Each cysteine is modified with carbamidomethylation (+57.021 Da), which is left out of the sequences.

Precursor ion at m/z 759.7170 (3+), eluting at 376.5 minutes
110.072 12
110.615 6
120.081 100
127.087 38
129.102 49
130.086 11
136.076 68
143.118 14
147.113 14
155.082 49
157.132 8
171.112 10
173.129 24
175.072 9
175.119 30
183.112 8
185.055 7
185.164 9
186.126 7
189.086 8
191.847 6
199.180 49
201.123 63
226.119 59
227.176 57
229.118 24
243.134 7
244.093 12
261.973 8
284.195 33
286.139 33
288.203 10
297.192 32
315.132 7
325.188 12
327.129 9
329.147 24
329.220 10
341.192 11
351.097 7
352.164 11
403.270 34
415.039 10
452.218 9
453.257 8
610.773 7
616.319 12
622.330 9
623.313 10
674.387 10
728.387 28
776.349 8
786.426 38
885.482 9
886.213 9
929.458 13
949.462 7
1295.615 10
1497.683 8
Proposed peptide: GPAVGIDLGTTYSCVGIFQHGK
Posterior probability: 90%
Intensity explained: 48%
Bond coverage: 9 of 21
Fragment assignments: 147.113 [y1], 341.192 [y3], 616.319 [y5], 786.426 [y7], 885.482 [y8], 1295.615 [y11], 155.082 [b2], 226.119 [b3], 325.188 [b4], 129.102 [y1-18], 130.086 [y1-17], 186.126 [y2-18], 452.218 [y4-17], 127.087 [a2], 297.192 [a4], 286.139 [internal GID], 110.072 [immonium H], 120.081 [immonium F], 136.076 [immonium Y]

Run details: The sample originates from Trichoplax sp. H2. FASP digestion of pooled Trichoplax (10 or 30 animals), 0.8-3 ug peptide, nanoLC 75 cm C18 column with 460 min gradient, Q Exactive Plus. Digested with trypsin. Fragmented using HCD.